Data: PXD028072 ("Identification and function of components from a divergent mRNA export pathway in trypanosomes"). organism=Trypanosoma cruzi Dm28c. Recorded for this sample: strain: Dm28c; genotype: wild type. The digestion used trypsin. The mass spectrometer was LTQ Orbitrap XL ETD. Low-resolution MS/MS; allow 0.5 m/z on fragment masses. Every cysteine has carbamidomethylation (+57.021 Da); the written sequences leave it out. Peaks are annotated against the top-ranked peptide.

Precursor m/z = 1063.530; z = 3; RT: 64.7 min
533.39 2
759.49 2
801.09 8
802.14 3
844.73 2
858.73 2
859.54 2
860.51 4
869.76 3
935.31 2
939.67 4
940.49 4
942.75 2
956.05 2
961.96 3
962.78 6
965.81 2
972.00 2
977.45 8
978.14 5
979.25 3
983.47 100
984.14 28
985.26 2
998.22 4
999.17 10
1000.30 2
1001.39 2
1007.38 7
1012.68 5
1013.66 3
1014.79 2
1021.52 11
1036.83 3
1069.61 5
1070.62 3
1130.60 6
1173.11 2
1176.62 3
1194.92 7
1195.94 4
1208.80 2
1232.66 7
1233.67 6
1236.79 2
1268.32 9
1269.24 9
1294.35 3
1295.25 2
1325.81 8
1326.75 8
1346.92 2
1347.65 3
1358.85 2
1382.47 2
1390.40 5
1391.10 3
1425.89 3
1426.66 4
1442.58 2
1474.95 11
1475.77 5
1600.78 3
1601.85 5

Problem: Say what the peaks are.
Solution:
ion	m/z
y5	533.39
y7	759.49
y16(2+)	801.09
y17(2+)	869.76
y27(3+)	983.47
y10	1012.68
y10 M+1	1013.66
y11	1069.61
y11 M+1	1070.62
b11	1176.62
y12	1232.66
y12 M+1	1233.67
y23(2+)	1268.32
y24(2+)	1325.81
y25(2+)	1390.40
y26(2+)	1425.89
y16	1600.78

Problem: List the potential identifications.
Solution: AGLPAEDM(+15.99)EFVQFHPTGIYGPGVLITEGAR
Estimated confidence: 0.99

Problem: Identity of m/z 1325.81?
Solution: m/z 1325.81 is due to y24(2+), that is, the last 24 residues (DMEFVQFHPTGIYGPGVLITEGAR), charge 2+.

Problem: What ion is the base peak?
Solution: Identity of m/z 983.47: y27(3+) - the last 27 residues (PAEDMEFVQFHPTGIYGPGVLITEGAR), charge 3+.